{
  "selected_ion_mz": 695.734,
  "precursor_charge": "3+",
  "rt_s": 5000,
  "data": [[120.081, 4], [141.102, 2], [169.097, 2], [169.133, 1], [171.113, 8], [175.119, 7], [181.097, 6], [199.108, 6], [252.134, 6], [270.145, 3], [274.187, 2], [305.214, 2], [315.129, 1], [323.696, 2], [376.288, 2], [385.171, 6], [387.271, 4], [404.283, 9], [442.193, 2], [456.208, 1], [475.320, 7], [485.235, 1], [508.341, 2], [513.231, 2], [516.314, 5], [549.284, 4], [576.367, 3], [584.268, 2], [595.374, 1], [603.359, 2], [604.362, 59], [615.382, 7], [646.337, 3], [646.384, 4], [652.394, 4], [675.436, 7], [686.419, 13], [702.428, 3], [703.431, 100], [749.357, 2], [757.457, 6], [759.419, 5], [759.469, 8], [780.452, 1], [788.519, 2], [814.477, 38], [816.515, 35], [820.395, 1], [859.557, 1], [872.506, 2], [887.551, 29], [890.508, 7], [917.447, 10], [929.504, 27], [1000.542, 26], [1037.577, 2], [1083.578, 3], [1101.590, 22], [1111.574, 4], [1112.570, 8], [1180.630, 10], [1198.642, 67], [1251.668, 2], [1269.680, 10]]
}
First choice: (tmtpro)-VAEVIAPTADGAAVELVR
Estimated confidence: near certain
Competing matches: -
Modified residues: a TMTpro tag on the N-terminus
Monoisotopic mass: 2084.1802 Da
Explained intensity: 87%
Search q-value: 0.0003
Residues whose order the peaks leave open: none
What each peak is: 703.43 -> b4 | 1198.64 -> y12 | 604.36 -> b3 | 814.48 -> y8 | 816.52 -> b5 | 887.55 -> b6 | 929.50 -> y9 | 1000.54 -> y10 | 1101.59 -> y11 | 686.42 -> y6 | 1180.63 -> y12-H2O | 1269.68 -> y13 | 404.28 -> b1 | 171.11 -> AV internal | 615.38 -> y5 | 675.44 -> a4 | 475.32 -> b2 | 175.12 -> y1 | 181.10 -> PT-H2O internal | 199.11 -> PT internal | 385.17 -> PTAD internal | 757.46 -> y7 | 252.13 -> APT-H2O internal | 516.31 -> y4 | 387.27 -> y3 | 576.37 -> a3 | 270.15 -> APT internal | 1083.58 -> y11-H2O | 788.52 -> a5 | 141.10 -> AP-CO internal | 169.10 -> AP internal | 513.23 -> PTADGA internal | 376.29 -> a1 | 1251.67 -> y13-H2O | 305.21 -> cleaved tag | 274.19 -> y2 | 442.19 -> PTADG internal | 315.13 -> ADGA internal | 859.56 -> a6

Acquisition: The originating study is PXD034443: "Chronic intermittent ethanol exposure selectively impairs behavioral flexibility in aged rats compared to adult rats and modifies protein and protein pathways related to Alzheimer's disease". In terms of species, the sample is from Rattus norvegicus. The protease used was trypsin. Instrument of acquisition: Q Exactive HF.